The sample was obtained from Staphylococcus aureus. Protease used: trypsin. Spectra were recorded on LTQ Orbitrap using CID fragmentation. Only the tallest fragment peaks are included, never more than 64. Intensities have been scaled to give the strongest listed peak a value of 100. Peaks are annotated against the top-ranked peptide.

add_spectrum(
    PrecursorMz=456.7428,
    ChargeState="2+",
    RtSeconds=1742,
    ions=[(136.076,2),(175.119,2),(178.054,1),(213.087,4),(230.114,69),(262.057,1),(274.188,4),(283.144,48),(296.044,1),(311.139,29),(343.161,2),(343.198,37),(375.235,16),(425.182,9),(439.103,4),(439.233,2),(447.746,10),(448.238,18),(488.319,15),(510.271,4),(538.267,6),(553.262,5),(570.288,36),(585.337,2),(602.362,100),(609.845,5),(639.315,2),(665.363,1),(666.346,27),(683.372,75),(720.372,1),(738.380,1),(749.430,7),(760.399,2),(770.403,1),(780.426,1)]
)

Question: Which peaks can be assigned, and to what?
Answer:
  213.087 y_2-NH3
  230.114 y_2
  343.161 b_4
  343.198 y_3
  553.262 b_6-NH3
  570.288 b_6
  665.363 b_7-H2O
  666.346 b_7-NH3
  683.372 b_7
  770.403 y_7
  780.426 b_8

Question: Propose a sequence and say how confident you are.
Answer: AAAENIIPN
Confidence in the match: very strong, 99%

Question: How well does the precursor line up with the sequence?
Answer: m/z calculated: 456.7429. Resulting error: -0.2 ppm.

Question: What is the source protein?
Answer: Glyceraldehyde-3-phosphate dehydrogenase (gapA, P0A038), residues 201 to 209 (shared; other genes: 11).

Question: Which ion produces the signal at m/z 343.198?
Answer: The signal at m/z 343.198 corresponds to y_3, namely the last 3 residues (IPN), charge 1+.

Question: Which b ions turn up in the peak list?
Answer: b4, b6, b7 and b8.